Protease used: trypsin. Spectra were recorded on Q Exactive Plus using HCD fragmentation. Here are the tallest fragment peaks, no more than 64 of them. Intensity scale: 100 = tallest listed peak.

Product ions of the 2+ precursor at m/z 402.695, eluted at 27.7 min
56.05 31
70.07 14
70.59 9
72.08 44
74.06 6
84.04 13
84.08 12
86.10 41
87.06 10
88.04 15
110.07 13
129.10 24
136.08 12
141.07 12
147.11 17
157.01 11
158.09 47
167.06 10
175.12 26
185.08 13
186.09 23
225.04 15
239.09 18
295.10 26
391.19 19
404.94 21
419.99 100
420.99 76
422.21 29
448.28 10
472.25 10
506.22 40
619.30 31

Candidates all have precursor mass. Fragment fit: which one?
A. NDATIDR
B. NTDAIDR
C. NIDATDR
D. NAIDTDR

NAIDTDR, labeled D. b and y ions matched in the spectrum: 1 for A, 1 for B, 2 for C and 5 for D.

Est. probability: 95%
Fragment annotation: y1 +R = 175.12 | y3 +TD = 391.19 | y4 +D = 506.22 | y5 +I = 619.30 | b2 +NA = 186.09 | a1 = 87.06 | a2 = 158.09 | T immonium = 74.06 | L/I immonium = 86.10 | D immonium = 88.04